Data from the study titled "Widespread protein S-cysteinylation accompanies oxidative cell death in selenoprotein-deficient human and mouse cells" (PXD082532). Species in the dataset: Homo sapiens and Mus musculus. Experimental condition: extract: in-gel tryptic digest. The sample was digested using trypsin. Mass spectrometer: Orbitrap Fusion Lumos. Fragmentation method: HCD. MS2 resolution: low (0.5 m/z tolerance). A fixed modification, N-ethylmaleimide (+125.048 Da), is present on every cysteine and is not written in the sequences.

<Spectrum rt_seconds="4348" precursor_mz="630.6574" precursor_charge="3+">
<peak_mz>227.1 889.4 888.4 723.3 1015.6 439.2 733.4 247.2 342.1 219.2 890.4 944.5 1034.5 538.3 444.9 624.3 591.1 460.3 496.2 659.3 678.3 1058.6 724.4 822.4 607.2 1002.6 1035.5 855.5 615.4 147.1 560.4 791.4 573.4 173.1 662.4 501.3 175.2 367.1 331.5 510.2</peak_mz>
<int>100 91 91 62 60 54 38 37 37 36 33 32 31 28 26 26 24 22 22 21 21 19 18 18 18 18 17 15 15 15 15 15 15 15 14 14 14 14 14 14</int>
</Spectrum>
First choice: [Acetyl]-HVSPAGAAVGIPLSEDEAK (confidence 0.50)
Measured neutral mass: 1888.950 Da
Assigned peaks: 889.4 is b10 | 888.4 is y8 | 733.4 is b8 | 890.4 is b10 iso1 | 444.9 is y8++ | 591.1 is y5 or b6 | 678.3 is y6 | 1058.6 is y10 | 607.2 is b13++ | 1002.6 is b11 | 147.1 is y1 | 791.4 is y7 | 573.4 is b6-H2O or y5-H2O | 662.4 is b7 | 501.3 is y9++ | 367.1 is b8++